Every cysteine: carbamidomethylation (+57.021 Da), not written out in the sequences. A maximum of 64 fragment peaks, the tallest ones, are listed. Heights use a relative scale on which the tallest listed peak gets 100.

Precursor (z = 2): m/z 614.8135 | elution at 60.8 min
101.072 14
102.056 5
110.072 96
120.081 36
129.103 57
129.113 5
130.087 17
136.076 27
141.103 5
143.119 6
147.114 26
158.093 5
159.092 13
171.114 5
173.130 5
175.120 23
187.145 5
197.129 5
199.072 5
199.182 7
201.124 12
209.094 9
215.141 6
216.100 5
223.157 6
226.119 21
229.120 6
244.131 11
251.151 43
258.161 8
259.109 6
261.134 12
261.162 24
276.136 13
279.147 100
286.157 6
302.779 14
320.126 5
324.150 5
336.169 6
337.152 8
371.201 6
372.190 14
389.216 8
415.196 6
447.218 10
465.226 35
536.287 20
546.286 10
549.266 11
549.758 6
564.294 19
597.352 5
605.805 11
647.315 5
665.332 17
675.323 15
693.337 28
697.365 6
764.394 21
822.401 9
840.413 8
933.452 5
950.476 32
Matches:
1. [Formyl]-LHWVEFQNK - 85%
Chemical formula: C58H81N15O15 | Precursor mass error: +7.1 ppm | Order not shown by the fragments: L1-H2, Q7-N8
Peak assignments: 147.114: y1, 389.216: y3, 536.287: y4, 665.332: y5, 764.394: y6, 950.476: y7, 279.147: b2, 465.226: b3, 564.294: b4, 693.337: b5, 840.413: b6, 129.103: y1-18, 130.087: y1-17, 244.131: y2-17, 372.190: y3-17, 647.315: y5-18, 933.452: y7-17, 261.134: b2-18, 447.218: b3-18, 546.286: b4-18, 675.323: b5-18, 822.401: b6-18, 251.151: a2, 605.805: p-18^2+, 201.124: int(VE-28), 229.120: int(VE), 258.161: int(WV-28), 276.136: int(FQ), 286.157: int(WV), 324.150: int(HW), 101.072: imm. Q, 102.056: imm. E, 110.072: imm. H, 120.081: imm. F, 159.092: imm. W

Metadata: The study's record names Mus musculus and Rattus norvegicus. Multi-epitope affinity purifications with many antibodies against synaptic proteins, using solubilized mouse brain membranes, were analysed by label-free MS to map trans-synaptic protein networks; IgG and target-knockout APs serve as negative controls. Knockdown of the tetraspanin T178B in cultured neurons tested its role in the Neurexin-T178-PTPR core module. Digested with trypsin. Note that fragmentation was by HCD.